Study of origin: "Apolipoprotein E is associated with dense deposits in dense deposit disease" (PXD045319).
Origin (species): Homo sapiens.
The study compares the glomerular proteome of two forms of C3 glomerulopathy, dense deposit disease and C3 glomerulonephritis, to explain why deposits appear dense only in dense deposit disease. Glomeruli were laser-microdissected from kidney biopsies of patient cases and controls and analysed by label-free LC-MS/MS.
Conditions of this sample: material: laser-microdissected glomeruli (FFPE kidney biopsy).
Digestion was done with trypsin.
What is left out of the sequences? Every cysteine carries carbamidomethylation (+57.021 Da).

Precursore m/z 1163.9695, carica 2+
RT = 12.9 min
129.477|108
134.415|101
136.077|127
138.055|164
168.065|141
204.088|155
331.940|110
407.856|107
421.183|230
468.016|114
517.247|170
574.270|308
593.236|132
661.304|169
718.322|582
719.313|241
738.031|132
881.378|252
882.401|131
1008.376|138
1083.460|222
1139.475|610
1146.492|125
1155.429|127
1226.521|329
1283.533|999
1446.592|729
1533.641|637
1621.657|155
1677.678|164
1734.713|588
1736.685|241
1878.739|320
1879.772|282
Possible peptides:
  GGGGGYGSGGSSYGSGGGSYGSGGGGGGGR, 90%
Modified residues: none
Precursor mass error: +0.6 ppm
Matched intensity: 67%
Bonds covered: 13 of 29
From protein: Keratin, type II cytoskeletal 1 (KRT1, P04264)
Protein positions: 520-549
Species: Homo sapiens
Neutral mass: 2325.924 Da
Specificity: one end was not made by the enzyme
Order not fixed by the main ion series: G1-Y6, G7-S8, G10-S11, G16-S19, G24-R30
Fragment ions:
| m/z | ion |
|---|---|
| 136.077 | imm(Y) |
| 517.247 | y7 |
| 574.270 | y8 |
| 593.236 | b8 |
| 661.304 | y9 |
| 718.322 | y10 |
| 881.378 | y11 |
| 1139.475 | y15 |
| 1226.521 | y16 |
| 1283.533 | y17 |
| 1446.592 | y18 |
| 1533.641 | y19 |
| 1677.678 | y21 |
| 1734.713 | y22 |
| 1878.739 | y24 |